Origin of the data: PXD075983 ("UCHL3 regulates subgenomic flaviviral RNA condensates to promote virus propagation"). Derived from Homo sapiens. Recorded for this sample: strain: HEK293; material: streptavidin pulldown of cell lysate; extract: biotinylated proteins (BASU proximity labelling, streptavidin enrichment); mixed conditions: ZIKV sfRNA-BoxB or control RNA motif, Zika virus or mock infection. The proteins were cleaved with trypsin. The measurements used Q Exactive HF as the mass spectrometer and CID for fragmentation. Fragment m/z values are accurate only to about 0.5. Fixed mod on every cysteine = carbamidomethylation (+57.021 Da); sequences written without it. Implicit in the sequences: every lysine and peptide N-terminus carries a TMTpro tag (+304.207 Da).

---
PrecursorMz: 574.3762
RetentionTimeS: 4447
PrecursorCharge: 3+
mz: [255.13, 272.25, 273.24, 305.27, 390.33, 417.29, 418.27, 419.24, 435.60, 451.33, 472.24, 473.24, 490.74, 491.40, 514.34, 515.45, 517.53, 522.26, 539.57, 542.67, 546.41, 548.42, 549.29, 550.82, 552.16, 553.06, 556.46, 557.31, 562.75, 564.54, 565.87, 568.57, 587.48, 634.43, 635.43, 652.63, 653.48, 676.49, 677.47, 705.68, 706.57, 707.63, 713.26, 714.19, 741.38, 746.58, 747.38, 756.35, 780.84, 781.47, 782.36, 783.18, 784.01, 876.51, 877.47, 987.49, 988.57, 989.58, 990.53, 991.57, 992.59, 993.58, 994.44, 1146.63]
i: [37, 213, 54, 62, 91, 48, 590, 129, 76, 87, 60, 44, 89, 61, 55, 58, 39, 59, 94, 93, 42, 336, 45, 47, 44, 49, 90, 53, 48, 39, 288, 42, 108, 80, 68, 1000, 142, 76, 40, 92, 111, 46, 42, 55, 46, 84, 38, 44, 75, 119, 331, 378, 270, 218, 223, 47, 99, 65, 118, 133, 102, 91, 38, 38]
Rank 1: LPPEKPK (fairly high, 90%)
Chemical formula: C62[13C]21H140N12[15N]6O19
Monoisotopic mass: 1720.1069 Da
Matched intensity: 34%
Cleavages seen: 5 of 6
Residues the ladder does not order: P3-E4
Identified fragments: 451.33 y1 | 548.42 y2 | 490.74 y3(2+) | 652.63 y6(2+) | 418.27 b1 | 515.45 b2 | 741.38 b4 | 587.48 b5(2+) | 390.33 a1 | 419.24 b1 13C | 549.29 y2 13C